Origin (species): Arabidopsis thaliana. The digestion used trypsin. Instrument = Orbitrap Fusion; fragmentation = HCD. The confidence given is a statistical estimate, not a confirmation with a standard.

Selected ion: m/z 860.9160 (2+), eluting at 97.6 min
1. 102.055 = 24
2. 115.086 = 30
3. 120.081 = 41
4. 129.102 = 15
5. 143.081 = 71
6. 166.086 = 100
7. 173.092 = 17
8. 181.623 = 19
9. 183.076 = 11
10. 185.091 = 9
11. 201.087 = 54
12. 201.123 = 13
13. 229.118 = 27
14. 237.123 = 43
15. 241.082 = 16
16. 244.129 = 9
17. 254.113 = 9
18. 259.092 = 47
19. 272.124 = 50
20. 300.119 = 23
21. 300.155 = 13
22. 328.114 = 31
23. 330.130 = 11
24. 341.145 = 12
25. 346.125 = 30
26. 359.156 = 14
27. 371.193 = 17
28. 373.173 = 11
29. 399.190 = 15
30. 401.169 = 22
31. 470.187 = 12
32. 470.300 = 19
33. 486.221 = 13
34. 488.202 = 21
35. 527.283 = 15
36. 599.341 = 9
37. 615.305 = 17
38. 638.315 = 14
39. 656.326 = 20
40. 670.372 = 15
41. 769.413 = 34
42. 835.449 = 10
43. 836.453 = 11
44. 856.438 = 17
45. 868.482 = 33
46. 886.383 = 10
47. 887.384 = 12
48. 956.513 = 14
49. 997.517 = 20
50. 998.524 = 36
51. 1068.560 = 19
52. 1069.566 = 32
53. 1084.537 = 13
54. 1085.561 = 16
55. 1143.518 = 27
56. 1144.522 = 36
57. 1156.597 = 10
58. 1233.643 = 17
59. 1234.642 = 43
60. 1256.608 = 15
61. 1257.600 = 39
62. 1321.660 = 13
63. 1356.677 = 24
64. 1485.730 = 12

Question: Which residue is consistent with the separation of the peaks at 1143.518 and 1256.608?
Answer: Here the gap is 113.090, a match for leucine or isoleucine (L/I) with its residue mass of 113.084.

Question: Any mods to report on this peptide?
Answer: The answer is no.

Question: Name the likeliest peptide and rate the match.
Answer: AAEESPSDVKEIVEAF
Confidence: 99%

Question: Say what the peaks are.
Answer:
166.086	y1
237.123	y2
835.449	y7
1233.643	y11
143.081	b2
272.124	b3
401.169	b4
488.202	b5
886.383	b9
1143.518	b11
1256.608	b12
254.113	b3-H2O
470.187	b5-H2O
115.086	a2
244.129	a3
373.173	a4
300.119	PSD internal
300.155	VEA internal
328.114	EES-H2O internal
330.130	AEE internal
346.125	EES internal
399.190	PSDV internal
470.300	VKEI internal
527.283	PSDVK internal
656.326	PSDVKE internal
102.055	immonium E
120.081	immonium F
1144.522	b11 isotope

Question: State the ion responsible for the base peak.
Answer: You are looking at y1 at m/z 166.086, which corresponds to the last residue (F), charge 1+.

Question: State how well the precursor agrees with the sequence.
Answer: Expected m/z 860.9174; deviation -1.7 ppm.

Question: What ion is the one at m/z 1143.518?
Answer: For m/z 1143.518, the assignment is b11: the first 11 residues (AAEESPSDVKE), charge 1+.